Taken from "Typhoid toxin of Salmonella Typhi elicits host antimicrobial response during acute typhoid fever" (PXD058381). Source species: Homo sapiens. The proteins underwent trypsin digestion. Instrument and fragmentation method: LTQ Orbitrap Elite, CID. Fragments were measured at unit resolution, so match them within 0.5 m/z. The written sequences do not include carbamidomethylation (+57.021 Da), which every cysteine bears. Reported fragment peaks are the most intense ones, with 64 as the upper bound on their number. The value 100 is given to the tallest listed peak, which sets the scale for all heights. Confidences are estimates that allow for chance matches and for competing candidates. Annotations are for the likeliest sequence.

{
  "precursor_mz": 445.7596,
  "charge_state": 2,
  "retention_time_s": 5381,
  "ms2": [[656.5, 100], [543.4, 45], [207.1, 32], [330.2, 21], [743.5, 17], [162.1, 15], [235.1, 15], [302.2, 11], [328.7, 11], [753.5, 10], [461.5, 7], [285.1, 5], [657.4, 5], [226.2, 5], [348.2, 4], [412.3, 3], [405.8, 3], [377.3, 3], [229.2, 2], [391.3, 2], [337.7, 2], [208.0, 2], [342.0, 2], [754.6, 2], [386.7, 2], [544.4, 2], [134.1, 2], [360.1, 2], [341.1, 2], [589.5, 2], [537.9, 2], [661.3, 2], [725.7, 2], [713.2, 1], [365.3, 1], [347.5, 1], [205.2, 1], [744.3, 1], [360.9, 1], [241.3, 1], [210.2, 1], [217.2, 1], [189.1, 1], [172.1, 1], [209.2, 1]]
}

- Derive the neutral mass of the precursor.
  Evaluating 2 × (m/z − 1.00728) gives 889.505 Da.

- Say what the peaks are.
    302.2 y2 +PW
  543.4 y4 +LK
  656.5 y5 +L
  328.7 y5²⁺
  743.5 y6 +S
  235.1 b2 +FS
  348.2 b3 +L
  461.5 b4 +L
  412.3 y3-H2O
  330.2 b3-H2O
  207.1 a2
  544.4 y4 13C
  657.4 y5 13C

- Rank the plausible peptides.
  FSLLKPW (0.99)

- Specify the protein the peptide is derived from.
  Extracellular glycoprotein lacritin (LACRT, Q9GZZ8), residues 131 to 137.

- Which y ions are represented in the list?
  y2, y4, y5 and y6.

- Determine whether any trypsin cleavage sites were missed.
  No site was missed.